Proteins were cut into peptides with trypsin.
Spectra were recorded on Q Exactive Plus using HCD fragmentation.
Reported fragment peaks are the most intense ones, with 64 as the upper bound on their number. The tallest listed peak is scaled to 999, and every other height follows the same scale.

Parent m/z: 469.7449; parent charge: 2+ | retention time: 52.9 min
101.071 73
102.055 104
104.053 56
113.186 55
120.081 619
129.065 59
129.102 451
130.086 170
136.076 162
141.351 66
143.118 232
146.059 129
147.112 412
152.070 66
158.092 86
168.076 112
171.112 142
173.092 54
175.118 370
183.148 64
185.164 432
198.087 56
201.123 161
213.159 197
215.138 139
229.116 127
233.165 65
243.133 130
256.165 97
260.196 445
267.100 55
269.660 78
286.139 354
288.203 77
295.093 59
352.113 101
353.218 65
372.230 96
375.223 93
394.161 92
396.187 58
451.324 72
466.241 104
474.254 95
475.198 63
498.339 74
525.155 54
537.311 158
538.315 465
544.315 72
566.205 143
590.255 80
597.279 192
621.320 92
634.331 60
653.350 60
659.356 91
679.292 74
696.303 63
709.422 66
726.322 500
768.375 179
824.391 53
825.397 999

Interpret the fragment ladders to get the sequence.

Taking the precursor at m/z 469.7449 with its charge of 2+, we get a neutral mass of 937.475 Da.

y series read C-terminus first; origin at water plus a proton (19.018):
y1 175.118: +156.100 = R
y(n) 466.241: +291.123 = a gap that may be Q + Y (this step gives no order)
y(n) 597.279: +131.038 = M
y(n) 726.322: +129.043 = E
y(n) 825.397: +99.075 = V
The last y ion falls 113.09 short of MH+, which corresponds to L/I

So far the sequence reads LVEM<291.123>R, with masses in place of the unread parts. Leu and Ile weigh the same, so both are written L.

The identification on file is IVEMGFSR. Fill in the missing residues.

The gap of 291.123 is GFS, calculated 291.122.
The whole peptide comes to 937.469 Da, against 937.475 measured.

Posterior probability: 0.90
Assignments: 102.055: immonium E, 104.053: immonium M, 120.081: immonium F, 158.092: y1-NH3, 175.118: y1, 185.164: a2, 213.159: b2, 466.241: y4, 597.279: y5, 726.322: y6, 825.397: y7